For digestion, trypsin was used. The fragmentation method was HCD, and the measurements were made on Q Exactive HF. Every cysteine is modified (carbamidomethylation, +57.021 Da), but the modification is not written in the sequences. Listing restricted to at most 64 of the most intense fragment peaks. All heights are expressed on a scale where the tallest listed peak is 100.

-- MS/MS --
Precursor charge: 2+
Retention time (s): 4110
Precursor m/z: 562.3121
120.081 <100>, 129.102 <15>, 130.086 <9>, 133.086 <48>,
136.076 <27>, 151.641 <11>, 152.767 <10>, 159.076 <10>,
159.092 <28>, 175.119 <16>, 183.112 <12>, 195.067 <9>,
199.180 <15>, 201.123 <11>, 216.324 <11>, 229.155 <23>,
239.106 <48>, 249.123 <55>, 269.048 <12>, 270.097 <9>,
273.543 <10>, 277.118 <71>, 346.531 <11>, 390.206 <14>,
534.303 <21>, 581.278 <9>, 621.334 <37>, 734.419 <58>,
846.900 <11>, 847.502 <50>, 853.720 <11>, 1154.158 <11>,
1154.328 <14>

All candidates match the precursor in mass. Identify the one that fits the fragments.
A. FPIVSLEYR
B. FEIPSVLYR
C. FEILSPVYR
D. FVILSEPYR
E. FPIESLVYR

Chosen: C (FEILSPVYR).

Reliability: 0.99
Peak annotations:
175.119,y1
534.303,y4
621.334,y5
734.419,y6
847.502,y7
277.118,b2
390.206,b3
249.123,a2
183.112,internal-LS-H2O
201.123,internal-LS
120.081,F immonium
136.076,Y immonium